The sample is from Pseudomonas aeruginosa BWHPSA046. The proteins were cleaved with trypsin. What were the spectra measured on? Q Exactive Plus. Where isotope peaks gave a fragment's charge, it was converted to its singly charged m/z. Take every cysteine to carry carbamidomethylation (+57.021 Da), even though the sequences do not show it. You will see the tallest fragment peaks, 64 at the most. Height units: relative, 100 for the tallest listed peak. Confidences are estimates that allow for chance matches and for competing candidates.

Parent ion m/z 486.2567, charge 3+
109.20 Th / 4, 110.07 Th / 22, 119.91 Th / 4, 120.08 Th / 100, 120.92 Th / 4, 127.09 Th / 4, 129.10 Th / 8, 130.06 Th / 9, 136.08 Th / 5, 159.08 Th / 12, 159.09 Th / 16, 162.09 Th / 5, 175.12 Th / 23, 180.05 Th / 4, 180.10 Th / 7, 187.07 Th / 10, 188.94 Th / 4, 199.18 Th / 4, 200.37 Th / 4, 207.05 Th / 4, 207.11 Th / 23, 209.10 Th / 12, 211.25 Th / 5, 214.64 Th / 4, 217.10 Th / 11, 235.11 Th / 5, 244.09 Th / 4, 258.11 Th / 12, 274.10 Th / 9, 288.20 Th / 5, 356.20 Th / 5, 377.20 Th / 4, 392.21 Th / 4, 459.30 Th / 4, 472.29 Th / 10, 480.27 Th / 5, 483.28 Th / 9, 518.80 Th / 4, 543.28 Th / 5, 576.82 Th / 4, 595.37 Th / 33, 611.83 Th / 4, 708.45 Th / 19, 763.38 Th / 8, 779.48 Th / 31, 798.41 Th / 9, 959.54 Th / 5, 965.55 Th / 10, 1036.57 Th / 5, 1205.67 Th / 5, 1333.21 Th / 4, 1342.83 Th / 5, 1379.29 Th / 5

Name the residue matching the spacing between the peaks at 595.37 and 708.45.
Gap 113.08: leucine or isoleucine (L/I), residue mass 113.08.

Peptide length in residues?
14 amino acid residues.

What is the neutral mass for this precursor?
Subtract 1.00728 from the m/z and multiply the result by 3: 1455.748 Da.

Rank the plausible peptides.
FSADAGEALGHLLR (confidence 99%)

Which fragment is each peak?
- y1, 175.12
- y2, 288.20
- y5, 595.37
- y6, 708.45
- y7, 779.48
- y9, 965.55
- y9(2+), 483.28
- y10(2+), 518.80
- y12(2+), 611.83
- b2, 235.11
- b2-H2O, 217.10
- a2, 207.11
- int(SA), 159.08
- int(AD), 187.07
- int(DAG), 244.09
- int(ADA), 258.11
- int(SAD), 274.10
- immonium H, 110.07
- immonium F, 120.08

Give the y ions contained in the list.
y1, y2, y5, y6, y7, y9, y10 and y12.

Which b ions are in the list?
b2.

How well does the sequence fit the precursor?
The mass error is +0.9 ppm, as the calculated m/z is 486.2563.

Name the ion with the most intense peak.
The m/z 120.08 peak is immonium F, meaning the immonium ion of phenylalanine.